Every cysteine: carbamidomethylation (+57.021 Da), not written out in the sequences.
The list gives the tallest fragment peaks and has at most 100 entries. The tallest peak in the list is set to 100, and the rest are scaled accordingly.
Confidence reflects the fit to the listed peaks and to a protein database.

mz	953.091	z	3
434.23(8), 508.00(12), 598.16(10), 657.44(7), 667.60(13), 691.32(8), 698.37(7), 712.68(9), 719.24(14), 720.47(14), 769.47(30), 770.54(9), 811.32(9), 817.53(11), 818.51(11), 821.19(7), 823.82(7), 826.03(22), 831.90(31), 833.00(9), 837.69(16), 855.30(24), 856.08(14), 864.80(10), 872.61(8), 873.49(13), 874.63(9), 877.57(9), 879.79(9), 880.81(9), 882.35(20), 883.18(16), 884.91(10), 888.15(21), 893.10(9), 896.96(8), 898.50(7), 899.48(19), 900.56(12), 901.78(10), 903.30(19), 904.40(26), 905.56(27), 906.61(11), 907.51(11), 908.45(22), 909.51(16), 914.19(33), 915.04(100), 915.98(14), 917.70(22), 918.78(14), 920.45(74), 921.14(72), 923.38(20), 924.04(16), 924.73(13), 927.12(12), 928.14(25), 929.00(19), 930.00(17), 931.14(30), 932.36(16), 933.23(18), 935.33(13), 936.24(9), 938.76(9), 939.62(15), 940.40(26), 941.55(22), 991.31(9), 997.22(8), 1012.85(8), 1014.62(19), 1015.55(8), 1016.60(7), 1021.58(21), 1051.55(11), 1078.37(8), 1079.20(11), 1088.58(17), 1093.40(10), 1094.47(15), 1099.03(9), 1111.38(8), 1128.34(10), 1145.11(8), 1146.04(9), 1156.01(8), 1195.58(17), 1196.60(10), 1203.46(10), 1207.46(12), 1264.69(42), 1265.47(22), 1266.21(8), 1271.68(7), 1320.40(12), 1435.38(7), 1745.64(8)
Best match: SLEPCDNT[Phospho]PIIDNIT[Phospho]PVVDGISAEK
Est. probability: 70%
Close rivals: S[Phospho]LEPCDNTPIIDNIT[Phospho]PVVDGISAEK (25%)
The peaks do not settle the modification site.
What each peak is for the leading candidate: 434.23 y(4), 508.00 y(10)(2+), 719.24 y(7), 769.47 y(14)(2+), 818.51 y(8), 826.03 y(15)(2+), 831.90 b(14)(2+), 873.49 b(15)-98(2+) or y(16)-18(2+), 882.35 y(16)(2+) or y(17)-98(2+), 899.48 y(9)-18 or b(8)-98, 920.45 prec-98(3+), 931.14 y(17)(2+), 997.22 b(8), 1014.62 y(10), 1015.55 y(10) isotope, 1021.58 y(18)(2+), 1078.37 y(19)(2+) or b(19)-98(2+), 1094.47 b(9), 1156.01 b(20)(2+), 1195.58 y(11), 1196.60 y(11) isotope, 1207.46 b(10), 1264.69 y(22)(2+), 1435.38 b(12), 1745.64 b(15)-98

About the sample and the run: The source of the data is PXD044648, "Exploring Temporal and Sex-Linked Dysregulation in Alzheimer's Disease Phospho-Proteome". The sample was obtained from Mus musculus. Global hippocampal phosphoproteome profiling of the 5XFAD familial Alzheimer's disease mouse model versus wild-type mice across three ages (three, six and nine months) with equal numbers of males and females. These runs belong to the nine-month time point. Hippocampus lysed in 2% SDS with protease/phosphatase inhibitors, FASP digestion with LysC/trypsin, C18 desalting, TiO2 phosphopeptide enrichment; 300 ng injected, randomized; NanoAcquity UPLC with Orbitrap Elite LC-MS/MS. The enzyme used for digestion was trypsin. Note that the data were acquired on LTQ Orbitrap Elite with CID fragmentation. MS2 resolution: low (0.5 m/z tolerance).